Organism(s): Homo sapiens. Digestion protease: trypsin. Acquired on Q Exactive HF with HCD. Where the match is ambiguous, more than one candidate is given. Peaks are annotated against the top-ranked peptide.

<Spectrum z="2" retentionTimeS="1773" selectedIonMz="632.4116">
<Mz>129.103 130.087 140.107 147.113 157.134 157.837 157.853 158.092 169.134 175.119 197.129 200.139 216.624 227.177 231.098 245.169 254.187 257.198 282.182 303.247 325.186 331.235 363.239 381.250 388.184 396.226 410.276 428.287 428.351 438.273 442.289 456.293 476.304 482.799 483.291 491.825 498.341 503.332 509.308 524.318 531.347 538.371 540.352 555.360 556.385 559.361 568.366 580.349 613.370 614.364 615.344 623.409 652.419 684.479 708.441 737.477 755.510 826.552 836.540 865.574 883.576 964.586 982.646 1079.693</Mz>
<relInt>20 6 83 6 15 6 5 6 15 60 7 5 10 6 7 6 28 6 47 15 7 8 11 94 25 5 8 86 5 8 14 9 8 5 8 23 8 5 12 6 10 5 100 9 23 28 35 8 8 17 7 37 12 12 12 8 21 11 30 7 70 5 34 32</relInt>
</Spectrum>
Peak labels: y1 147.113 | y2 331.235 | y3 428.287 | y4 556.385 | y5 684.479 | y6 755.510 | y7 826.552 | y8 883.576 | y8++ 442.289 | y9 982.646 | y9++ 491.825 | y10 1079.693 | y10++ 540.352 | b2 282.182 | b3 381.250 | b4 438.273 | b5 509.308 | b6 580.349 | b7 708.441 | b8 836.540 | b10++ 559.361 | y1-H2O 129.103 | y1-NH3 130.087 | y3-H2O 410.276 | y4-H2O 538.371 | b3-H2O 363.239 | a1 157.134 | a2 254.187 | precursor-H2O++ 623.409 | int. PV-CO 169.134 | int. PV 197.129 | int. AK 200.139 | int. KK 257.198 | int. PVGA 325.186 | int. PVGAA 396.226 | int. PVGAAK 524.318
Call: K(+56.03)PVGAAKKPK(+56.03)K, probability 0.90
Chemical formula: C59H106N16O14
Precursor error: +1.0 ppm
Backbone bonds with an ion: 10 of 10
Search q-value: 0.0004
Organism: Homo sapiens
Precursor neutral mass: 1262.809 Da
Residues the ladder does not order: none